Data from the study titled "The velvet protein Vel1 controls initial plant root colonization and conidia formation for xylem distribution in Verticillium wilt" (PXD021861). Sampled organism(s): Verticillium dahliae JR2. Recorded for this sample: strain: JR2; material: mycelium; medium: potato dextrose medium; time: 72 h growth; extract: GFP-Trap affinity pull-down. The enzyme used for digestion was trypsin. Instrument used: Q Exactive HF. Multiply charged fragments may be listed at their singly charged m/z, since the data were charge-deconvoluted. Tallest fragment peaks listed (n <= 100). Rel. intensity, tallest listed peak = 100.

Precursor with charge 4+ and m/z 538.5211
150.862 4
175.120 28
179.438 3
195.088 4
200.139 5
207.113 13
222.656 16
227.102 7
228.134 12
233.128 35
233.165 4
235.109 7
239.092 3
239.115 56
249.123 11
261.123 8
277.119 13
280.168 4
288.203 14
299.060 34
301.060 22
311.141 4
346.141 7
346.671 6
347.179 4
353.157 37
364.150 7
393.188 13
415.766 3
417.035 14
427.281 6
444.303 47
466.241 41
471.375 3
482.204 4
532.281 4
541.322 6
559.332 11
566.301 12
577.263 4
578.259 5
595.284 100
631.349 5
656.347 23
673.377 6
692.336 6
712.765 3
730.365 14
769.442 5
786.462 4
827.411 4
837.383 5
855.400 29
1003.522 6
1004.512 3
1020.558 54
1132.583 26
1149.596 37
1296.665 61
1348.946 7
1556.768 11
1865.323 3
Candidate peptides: {"THNLEPYFESFINN(deam)LRR": "very strong, 99%"}
Modified residues: deamidation on N14
Elemental formula: C97H143N27O29
Calculated monoisotopic mass: 2150.0545 Da
Intensity explained: 83%
Bond coverage: 13 of 16
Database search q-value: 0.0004
Protein: Keratin, type II cytoskeletal 1 (KRT1, P04264)
Protein positions: 224-240
Organism: Homo sapiens
Observed mass: 2150.055 Da
Marked peaks:
- 595.284: b5
- 1296.665: y10
- 239.115: b2
- 1020.558: y8
- 444.303: y3
- 466.241: b4
- 1149.596: y9
- 353.157: b3
- 233.128: internal-PY-CO
- 855.400: b7
- 175.120: y1
- 1132.583: y9-NH3
- 656.347: y5-NH3
- 222.656: y3²⁺
- 730.365: y11²⁺
- 277.119: internal-FE
- 207.113: internal-SF-CO
- 228.134: internal-NL
- 566.301: y9-H2O²⁺
- 249.123: internal-FE-CO
- 1556.768: y12
- 559.332: y4
- 261.123: internal-PY
- 235.109: internal-SF
- 364.150: internal-FES
- 227.102: internal-EP
- 346.141: internal-FES-H2O
- 1003.522: y8-NH3
- 346.671: b6²⁺
- 427.281: y3-NH3
- 541.322: y4-H2O
- 692.336: b6
- 673.377: y5
- 769.442: y6-NH3
- 200.139: internal-NL-CO
- 837.383: b7-H2O
- 578.259: b5-NH3
- 311.141: internal-YF
- 280.168: y4²⁺
- 577.263: b5-H2O
- 786.462: y6